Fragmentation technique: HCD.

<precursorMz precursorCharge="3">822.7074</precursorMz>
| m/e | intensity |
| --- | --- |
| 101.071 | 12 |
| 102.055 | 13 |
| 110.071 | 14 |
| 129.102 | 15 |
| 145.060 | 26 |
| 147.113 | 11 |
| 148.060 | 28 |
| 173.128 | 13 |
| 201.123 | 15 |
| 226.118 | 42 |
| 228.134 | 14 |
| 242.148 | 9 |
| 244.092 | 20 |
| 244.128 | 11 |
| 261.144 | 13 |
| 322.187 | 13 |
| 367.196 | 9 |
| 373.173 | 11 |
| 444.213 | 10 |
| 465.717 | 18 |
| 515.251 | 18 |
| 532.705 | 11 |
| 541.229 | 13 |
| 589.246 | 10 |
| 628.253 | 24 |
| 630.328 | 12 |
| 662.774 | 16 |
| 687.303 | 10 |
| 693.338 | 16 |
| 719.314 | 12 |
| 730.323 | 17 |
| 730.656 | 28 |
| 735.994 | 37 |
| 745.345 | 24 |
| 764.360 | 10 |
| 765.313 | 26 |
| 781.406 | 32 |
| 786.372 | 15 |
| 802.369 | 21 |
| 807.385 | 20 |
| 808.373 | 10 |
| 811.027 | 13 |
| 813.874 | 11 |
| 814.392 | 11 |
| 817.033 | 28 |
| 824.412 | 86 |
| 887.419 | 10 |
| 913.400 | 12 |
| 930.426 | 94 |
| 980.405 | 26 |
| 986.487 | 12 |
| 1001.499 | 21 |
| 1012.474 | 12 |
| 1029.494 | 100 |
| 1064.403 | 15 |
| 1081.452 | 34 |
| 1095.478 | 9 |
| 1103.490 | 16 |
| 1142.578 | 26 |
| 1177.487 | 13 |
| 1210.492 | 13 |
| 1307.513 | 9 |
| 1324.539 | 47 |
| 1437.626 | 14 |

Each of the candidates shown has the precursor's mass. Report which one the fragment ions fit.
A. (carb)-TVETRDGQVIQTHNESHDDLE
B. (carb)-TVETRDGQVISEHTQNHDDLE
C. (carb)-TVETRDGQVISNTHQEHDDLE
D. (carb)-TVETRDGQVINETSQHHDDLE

The answer is D, (carb)-TVETRDGQVINETSQHHDDLE.

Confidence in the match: 0.99
Ion assignments: 148.060 (y1 +E), 261.144 (y2 +L), 628.253 (y5 +HDD), 765.313 (y6 +H), 980.405 (y8 +SQ), 1081.452 (y9 +T), 541.229 (y9²⁺), 1210.492 (y10 +E), 1324.539 (y11 +N), 662.774 (y11²⁺), 1437.626 (y12 +I), 719.314 (y12²⁺), 145.060 (b1 +(carb)-T), 244.128 (b2 +V), 373.173 (b3 +E), 745.345 (b6 +TRD), 802.369 (b7 +G), 930.426 (b8 +Q), 465.717 (b8²⁺), 1029.494 (b9 +V), 515.251 (b9²⁺), 1142.578 (b10 +I), 693.338 (b12²⁺ +NE), 1103.490 (b19²⁺), 1307.513 (y11-NH3), 226.118 (b2-H2O), 913.400 (b8-NH3), 1012.474 (b9-NH3), 1001.499 (a9), 817.033 (prec-NH3³⁺), 228.134 (internal QV), 244.092 (internal NE), 101.071 (imm. Q), 102.055 (imm. E), 110.071 (imm. H)